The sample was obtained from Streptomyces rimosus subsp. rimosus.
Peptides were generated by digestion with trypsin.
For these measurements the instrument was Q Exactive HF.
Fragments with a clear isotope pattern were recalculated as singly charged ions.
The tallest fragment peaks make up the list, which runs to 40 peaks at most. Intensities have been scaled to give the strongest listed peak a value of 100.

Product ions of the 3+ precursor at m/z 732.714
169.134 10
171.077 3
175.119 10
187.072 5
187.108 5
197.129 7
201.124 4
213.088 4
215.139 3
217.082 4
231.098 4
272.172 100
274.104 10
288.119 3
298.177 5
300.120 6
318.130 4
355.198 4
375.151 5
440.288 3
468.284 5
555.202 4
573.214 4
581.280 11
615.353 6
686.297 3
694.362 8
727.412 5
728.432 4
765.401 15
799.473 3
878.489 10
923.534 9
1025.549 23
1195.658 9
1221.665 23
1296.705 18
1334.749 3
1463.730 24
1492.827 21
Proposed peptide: SGETSELPVTGLFIAIGHDPR, very strong, 99%
Modifications: none
Chemical formula: C97H154N26O32
Monoisotopic mass: 2195.1222 Da
Explained intensity: 78%
Cleavages seen: 12 of 20
Precursor neutral mass: 2195.120 Da
Residues whose order the peaks leave open: S1-E3, S5-L7, P8-V9, G11-L12, G17-D19
Peak labels:
169.134	internal PV-28
175.119	y1
187.072	internal GE
197.129	internal PV
201.124	internal VT
213.088	internal DP
217.082	internal SE
231.098	internal ET
272.172	y2
274.104	b3
288.119	internal GET
298.177	internal PVT
300.120	internal ETS-18
318.130	internal ETS
355.198	internal PVTG
375.151	b4
468.284	internal PVTGL
573.214	b6-18
581.280	y5
615.353	internal PVTGLF
686.297	b7-18
694.362	y6
765.401	y7
878.489	y8
1025.549	y9
1195.658	y11
1296.705	y12
1492.827	y14